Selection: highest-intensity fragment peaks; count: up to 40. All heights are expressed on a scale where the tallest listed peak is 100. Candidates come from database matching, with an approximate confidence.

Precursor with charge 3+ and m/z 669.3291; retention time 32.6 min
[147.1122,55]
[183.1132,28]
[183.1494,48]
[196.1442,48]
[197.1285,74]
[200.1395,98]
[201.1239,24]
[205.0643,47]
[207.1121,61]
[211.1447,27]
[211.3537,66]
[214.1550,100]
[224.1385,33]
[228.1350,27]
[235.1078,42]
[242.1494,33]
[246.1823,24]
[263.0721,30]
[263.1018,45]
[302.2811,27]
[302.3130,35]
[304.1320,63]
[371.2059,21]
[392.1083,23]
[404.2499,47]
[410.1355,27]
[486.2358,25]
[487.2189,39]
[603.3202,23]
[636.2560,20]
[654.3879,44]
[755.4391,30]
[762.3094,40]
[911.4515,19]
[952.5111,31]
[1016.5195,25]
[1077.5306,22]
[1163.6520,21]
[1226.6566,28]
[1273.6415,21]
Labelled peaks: 147.1122 is y1 +K; 246.1823 is y2 +V; 404.2499 is y4 +GT; 654.3879 is y6 +HL; 755.4391 is y7 +T; 1016.5195 is y9 +NM[Oxidation]; 1226.6566 is y11 +PL; 242.1494 is b2 +QL; 224.1385 is b2-H2O; 371.2059 is b3-H2O; 486.2358 is b4-H2O; 487.2189 is b4-NH3; 762.3094 is b6-H2O; 214.1550 is a2; 392.1083 is internal DM[Oxidation]E; 410.1355 is internal FDM[Oxidation]
Likeliest peptide: QLFDM[Oxidation]EPLNM[Oxidation]THLGTVK
Confidence: 99%
Other candidates: n/a
Mods: oxidation on M5 and oxidation on M10 | Elemental formula: C87H140N22O28S2 | Monoisotopic mass: 2004.9649 Da | Error: +0.3 ppm | Explained intensity: 38% | Cleavages seen: 8 of 16 | Measured neutral mass: 2004.965 Da | Order not fixed by the main ion series: Q1-L2, F3-E6, P7-L8, N9-M10, H12-L13, G14-T15

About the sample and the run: Organisms in this study: Hordeum vulgare and Rhizopus arrhizus. Experimental condition: treatment: solid-state fermentation with Rhizopus oryzae; material: brewer's spent grain. Digest: trypsin. The instrument was Q Exactive HF, and the fragmentation method was HCD.